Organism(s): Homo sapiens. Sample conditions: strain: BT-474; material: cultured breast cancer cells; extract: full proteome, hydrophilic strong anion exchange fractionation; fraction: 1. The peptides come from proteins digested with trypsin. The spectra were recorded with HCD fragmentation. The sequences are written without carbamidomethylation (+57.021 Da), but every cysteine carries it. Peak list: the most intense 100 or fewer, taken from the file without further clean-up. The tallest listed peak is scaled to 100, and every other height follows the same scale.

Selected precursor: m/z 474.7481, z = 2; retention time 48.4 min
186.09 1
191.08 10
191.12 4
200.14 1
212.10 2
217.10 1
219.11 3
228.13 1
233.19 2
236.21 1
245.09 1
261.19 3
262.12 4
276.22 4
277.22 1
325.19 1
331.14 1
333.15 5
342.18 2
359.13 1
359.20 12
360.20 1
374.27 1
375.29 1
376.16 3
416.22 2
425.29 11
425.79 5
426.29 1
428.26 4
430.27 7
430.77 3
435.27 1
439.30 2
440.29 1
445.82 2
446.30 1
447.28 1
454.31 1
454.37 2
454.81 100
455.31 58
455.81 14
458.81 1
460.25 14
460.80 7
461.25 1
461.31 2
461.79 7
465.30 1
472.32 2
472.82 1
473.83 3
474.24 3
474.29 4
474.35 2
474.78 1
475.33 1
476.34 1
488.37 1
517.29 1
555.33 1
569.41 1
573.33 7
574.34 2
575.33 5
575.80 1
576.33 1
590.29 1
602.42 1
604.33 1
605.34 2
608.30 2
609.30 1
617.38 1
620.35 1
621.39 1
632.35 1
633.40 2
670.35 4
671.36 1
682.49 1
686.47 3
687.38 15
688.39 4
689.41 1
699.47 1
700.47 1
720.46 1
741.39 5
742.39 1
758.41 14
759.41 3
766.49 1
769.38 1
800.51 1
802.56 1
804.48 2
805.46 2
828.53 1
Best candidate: (carb)-FANLTPSR, 99%
PTMs: carbamylation on the N-terminus | Species: Homo sapiens | Observed mass: 947.482 Da
Assignments: 191.08 b1, 262.12 b2, 342.18 y3-NH3, 359.13 b3-NH3, 359.20 y3, 360.20 y3 iso1, 376.16 b3, 460.25 y4, 461.25 y4 iso1, 555.33 y5-H2O, 573.33 y5, 574.34 y5 iso1, 590.29 b5, 670.35 y6-NH3, 671.36 y6-NH3 iso1, 687.38 y6, 741.39 y7-NH3, 742.39 y7-NH3 iso1, 758.41 y7, 759.41 y7 iso1